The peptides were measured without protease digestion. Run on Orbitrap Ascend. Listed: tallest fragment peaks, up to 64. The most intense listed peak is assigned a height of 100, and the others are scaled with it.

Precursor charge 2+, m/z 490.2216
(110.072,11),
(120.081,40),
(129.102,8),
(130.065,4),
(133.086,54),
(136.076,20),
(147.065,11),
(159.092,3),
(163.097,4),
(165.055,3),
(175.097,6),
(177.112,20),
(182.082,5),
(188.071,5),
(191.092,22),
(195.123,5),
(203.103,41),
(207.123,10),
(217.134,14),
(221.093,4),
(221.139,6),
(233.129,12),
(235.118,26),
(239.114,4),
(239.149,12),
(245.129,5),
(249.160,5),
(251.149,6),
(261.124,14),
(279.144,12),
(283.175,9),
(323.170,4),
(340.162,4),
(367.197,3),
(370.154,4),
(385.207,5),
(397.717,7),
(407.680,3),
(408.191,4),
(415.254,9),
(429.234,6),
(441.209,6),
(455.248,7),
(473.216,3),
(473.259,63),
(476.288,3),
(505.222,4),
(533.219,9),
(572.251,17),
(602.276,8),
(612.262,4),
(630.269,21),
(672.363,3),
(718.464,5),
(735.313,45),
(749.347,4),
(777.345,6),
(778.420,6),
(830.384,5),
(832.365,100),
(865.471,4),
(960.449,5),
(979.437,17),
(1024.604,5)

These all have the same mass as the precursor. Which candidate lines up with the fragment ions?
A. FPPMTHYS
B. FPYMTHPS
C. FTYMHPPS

B, namely FPYMTHPS.

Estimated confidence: 0.99
Matched peaks:
* 203.103 = y2+
* 340.162 = y3+
* 441.209 = y4+
* 572.251 = y5+
* 735.313 = y6+
* 832.365 = y7+
* 245.129 = b2+
* 408.191 = b3+
* 777.345 = b6+
* 407.680 = y7-H2O++
* 217.134 = a2+
* 749.347 = a6+
* 979.437 = precursor+
* 370.154 = internal-MTH
* 533.219 = internal-YMTH
* 630.269 = internal-PYMTH
* 110.072 = imm H
* 120.081 = imm F
* 136.076 = imm Y